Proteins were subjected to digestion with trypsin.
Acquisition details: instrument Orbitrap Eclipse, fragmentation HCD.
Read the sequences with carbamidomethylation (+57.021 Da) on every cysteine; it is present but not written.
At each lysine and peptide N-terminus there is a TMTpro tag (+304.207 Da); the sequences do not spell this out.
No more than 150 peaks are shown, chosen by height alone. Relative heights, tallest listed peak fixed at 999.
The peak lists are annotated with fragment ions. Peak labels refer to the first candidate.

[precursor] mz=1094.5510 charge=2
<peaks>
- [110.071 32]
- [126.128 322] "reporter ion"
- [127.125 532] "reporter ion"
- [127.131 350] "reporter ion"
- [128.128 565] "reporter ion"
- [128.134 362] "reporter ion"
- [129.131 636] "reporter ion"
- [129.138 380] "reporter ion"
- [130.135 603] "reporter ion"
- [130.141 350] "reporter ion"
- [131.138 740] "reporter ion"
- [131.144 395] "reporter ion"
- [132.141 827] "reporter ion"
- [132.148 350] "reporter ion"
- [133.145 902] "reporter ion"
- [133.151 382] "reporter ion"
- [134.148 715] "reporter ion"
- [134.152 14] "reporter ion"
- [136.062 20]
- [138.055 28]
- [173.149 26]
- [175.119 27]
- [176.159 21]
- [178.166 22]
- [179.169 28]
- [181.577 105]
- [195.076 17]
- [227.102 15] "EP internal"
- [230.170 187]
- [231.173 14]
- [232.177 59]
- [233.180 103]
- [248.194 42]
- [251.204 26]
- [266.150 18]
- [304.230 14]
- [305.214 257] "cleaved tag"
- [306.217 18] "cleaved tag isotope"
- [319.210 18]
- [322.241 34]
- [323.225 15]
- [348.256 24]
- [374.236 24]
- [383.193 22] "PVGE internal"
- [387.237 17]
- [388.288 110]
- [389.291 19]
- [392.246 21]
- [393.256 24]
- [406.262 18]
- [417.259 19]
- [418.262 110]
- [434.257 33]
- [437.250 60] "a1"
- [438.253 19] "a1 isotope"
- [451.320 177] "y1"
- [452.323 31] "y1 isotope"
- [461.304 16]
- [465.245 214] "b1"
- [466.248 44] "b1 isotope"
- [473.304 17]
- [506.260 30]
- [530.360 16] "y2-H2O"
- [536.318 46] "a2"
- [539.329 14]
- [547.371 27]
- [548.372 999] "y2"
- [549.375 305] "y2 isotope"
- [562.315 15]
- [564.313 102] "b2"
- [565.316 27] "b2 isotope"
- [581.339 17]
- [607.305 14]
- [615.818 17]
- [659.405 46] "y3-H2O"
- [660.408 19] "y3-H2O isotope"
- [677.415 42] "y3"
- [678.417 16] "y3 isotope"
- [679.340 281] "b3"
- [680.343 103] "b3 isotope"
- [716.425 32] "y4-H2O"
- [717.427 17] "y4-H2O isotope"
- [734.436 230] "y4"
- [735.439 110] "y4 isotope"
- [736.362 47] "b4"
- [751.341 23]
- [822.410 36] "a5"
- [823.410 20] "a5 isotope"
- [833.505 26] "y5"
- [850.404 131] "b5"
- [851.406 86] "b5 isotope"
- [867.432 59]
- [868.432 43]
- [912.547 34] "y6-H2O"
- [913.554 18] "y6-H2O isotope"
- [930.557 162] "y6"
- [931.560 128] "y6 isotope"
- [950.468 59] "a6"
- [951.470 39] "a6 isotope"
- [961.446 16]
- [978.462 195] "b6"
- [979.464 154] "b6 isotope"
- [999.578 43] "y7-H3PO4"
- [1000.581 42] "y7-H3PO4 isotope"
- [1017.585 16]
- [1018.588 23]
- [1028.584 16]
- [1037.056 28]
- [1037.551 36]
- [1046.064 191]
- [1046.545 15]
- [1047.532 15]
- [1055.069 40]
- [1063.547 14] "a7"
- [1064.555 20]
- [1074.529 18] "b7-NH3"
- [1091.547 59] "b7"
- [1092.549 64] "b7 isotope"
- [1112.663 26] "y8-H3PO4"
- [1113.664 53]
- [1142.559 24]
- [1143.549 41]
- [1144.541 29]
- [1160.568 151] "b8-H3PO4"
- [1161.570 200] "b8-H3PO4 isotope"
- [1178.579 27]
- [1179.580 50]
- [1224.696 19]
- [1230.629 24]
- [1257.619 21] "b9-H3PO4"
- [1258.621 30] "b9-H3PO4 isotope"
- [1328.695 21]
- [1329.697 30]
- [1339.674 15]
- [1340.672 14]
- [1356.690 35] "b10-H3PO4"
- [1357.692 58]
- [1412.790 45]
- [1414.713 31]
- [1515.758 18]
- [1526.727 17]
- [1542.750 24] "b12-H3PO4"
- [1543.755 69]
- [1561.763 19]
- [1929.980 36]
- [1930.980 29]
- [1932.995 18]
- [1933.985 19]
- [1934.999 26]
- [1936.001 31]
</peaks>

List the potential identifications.
CVDGNQLS(+79.97)PVGEPK
How sure: 0.99

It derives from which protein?
Liprin-beta-2 (Ppfibp2, O35711), residues 398 to 411.

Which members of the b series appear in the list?
b1, b2, b3, b4, b5, b6 and b7.

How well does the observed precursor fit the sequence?
Against the calculated m/z of 1094.5519, the error is -0.8 ppm.